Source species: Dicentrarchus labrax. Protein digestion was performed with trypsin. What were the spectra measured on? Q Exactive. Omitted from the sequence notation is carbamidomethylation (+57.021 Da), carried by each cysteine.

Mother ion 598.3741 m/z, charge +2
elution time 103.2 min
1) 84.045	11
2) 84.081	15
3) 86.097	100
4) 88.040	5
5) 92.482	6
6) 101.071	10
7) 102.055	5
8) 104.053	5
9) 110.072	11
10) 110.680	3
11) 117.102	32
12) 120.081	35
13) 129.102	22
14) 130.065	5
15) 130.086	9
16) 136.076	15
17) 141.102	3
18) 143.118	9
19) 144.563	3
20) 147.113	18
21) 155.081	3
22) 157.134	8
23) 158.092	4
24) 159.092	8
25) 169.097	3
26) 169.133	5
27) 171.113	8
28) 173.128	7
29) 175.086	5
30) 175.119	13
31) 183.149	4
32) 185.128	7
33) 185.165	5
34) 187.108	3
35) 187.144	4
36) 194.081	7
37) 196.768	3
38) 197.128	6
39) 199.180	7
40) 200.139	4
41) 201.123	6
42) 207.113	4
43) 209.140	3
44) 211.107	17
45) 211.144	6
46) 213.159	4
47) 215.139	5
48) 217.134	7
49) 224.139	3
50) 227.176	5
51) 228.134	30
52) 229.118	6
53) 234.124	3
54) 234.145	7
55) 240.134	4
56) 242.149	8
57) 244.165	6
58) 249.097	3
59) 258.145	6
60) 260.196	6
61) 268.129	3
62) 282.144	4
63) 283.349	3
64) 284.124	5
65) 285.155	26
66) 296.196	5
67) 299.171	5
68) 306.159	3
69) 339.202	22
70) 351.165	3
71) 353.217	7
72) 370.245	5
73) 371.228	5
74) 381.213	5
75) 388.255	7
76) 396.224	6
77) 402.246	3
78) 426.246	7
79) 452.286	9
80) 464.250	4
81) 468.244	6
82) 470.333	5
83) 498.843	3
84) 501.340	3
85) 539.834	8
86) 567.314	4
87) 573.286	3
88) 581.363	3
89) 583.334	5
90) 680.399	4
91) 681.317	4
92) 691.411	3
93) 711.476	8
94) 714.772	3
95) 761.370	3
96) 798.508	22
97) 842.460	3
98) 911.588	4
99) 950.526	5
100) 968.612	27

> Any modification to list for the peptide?
No, none to report.

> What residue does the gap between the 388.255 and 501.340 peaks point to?
The gap amounts to 113.085; the matching residue is leucine or isoleucine (L/I) at residue mass 113.084.

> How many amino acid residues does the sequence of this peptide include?
It has 11 residues.

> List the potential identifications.
VQGLSLPLQLK (99%)

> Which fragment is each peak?
y1 (147.11), y2 (260.20), y3 (388.26), y4 (501.34), y6 (711.48), y7 (798.51), y8 (911.59), y9 (968.61), b2 (228.13), b3 (285.16), y1-H2O (129.10), y1-NH3 (130.09), y3-H2O (370.25), y3-NH3 (371.23), y5-NH3 (581.36), y10-H2O^2+ (539.83), b2-NH3 (211.11), b3-NH3 (268.13), b4-NH3 (381.21), b5-NH3 (468.24), a2 (200.14), internal GLS-H2O (240.13), internal GLS (258.15), internal QGL (299.17), internal PLQ (339.20), internal LPLQ (452.29), Q-NH3 immonium (84.05), K-NH3 immonium (84.08), L/I immonium (86.10), Q immonium (101.07)

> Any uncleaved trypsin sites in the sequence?
No.

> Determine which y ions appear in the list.
y1, y2, y3, y4, y6, y7, y8 and y9.

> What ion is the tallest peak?
What appears at m/z 86.097 is L/I immonium, namely the immonium ion of leucine or isoleucine.

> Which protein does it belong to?
Large ribosomal subunit protein mL39 (mrpl39, A0A8C4GY68), residues 285 to 295.